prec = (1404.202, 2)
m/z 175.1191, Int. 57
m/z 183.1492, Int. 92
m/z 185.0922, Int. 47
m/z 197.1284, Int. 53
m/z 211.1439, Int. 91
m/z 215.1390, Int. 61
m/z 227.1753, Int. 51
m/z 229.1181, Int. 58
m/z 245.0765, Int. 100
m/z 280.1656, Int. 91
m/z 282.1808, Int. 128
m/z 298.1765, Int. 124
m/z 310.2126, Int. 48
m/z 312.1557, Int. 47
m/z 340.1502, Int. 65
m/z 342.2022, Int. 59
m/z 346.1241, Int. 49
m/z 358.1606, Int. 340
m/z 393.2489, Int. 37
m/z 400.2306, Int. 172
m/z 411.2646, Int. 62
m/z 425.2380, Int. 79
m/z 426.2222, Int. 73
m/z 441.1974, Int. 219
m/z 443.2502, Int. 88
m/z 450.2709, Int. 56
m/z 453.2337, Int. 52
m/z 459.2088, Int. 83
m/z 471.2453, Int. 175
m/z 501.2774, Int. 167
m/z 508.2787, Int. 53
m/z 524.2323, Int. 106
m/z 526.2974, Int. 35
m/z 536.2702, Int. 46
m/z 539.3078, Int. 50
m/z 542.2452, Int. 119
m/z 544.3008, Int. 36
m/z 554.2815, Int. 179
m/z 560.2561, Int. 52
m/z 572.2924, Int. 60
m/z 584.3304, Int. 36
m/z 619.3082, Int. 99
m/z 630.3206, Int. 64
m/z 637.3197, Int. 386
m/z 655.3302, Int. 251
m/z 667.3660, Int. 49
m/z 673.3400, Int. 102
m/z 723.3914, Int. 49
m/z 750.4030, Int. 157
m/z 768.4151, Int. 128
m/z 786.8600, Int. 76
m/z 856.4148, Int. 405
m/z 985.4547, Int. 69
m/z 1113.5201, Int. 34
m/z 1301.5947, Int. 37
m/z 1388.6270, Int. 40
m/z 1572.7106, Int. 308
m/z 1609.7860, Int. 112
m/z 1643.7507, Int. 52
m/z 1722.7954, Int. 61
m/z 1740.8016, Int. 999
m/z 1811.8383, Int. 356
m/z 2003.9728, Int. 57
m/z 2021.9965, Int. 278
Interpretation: EDILTTLPIAPAPSSSTQEPEETPQR (secure)
Mods: none; Explained intensity: 67%; Observed mass: 2806.389 Da
Fragment annotation:
* 175.1191 = y1
* 400.2306 = y3
* 501.2774 = y4
* 630.3206 = y5
* 856.4148 = y7
* 985.4547 = y8
* 1113.5201 = y9
* 1301.5947 = y11
* 1388.6270 = y12
* 1572.7106 = y14
* 786.8600 = y14(2+)
* 1643.7507 = y15
* 1740.8016 = y16
* 1811.8383 = y17
* 245.0765 = b2
* 358.1606 = b3
* 471.2453 = b4
* 572.2924 = b5
* 673.3400 = b6
* 1722.7954 = y16-18
* 2003.9728 = y19-18
* 340.1502 = b3-18
* 453.2337 = b4-18
* 554.2815 = b5-18
* 655.3302 = b6-18
* 768.4151 = b7-18
* 443.2502 = a4
* 544.3008 = a5
* 183.1492 = int. LP-28
* 185.0922 = int. PS
* 197.1284 = int. LT-18
* 211.1439 = int. LP
* 215.1390 = int. LT
* 227.1753 = int. IL
* 229.1181 = int. DI
* 282.1808 = int. PIA
* 342.2022 = int. DIL
* 450.2709 = int. PIAPA

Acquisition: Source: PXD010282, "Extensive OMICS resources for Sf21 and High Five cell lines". The study's record names Spodoptera frugiperda and Trichoplusia ni. Sample details: strain: Sf21; material: cells; extract: tryptic peptides, high pH reversed-phase prefractionated; method: MaxQuant Andromeda peak list, HCD FTMS. Protein cleavage by trypsin. The peak lists were processed by MaxQuant, which moves fragments of known charge to their 1+ m/z.